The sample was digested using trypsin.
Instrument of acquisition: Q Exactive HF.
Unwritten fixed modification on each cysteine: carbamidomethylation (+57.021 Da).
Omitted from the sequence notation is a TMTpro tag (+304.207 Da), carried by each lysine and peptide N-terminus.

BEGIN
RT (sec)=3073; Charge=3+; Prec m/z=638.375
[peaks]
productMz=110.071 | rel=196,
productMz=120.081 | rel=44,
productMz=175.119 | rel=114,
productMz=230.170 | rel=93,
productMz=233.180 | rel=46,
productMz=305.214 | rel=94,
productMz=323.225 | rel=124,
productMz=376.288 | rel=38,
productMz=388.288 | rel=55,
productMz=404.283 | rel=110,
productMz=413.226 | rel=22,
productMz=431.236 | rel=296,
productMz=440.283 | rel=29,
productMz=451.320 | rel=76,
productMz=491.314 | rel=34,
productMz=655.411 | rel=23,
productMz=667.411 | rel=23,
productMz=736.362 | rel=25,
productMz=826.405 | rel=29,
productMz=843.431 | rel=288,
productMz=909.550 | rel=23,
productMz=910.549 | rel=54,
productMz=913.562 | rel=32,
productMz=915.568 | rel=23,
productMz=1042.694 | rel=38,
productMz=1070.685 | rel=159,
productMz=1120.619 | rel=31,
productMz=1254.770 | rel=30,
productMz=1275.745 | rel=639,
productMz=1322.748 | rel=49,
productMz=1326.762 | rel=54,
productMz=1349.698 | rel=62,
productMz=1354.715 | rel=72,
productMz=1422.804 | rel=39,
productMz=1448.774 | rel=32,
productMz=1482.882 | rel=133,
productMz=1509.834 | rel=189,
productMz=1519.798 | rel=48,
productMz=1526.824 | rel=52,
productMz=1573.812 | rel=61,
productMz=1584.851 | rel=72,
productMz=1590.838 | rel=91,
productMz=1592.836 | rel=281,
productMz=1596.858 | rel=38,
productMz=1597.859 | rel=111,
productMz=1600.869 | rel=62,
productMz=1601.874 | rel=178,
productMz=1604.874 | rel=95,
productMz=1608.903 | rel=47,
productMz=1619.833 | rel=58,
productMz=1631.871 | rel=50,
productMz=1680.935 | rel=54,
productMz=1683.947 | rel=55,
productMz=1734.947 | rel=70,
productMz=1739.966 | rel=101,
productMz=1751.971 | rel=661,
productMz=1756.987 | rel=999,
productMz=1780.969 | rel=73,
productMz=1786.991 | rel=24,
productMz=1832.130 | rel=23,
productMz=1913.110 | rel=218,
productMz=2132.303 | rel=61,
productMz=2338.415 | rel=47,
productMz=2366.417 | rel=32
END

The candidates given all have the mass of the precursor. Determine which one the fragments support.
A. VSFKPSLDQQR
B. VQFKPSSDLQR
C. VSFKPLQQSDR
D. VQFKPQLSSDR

Option A, VSFKPSLDQQR. b and y ions matched to peaks: 11 for A, 3 for B, 8 for C and 3 for D.

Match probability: 99%
Matched peaks:
ion	m/z
y1	175.119
y3	431.236
y7	843.431
y8	1275.745
y9	1422.804
y10	1509.834
b1	404.283
b2	491.314
b4	1070.685
b6	1254.770
b8	1482.882
y3-H2O	413.226
y7-NH3	826.405
a1	376.288
a4	1042.694
prec	1913.110
int. SFK	667.411
F immonium	120.081
cleaved tag	305.214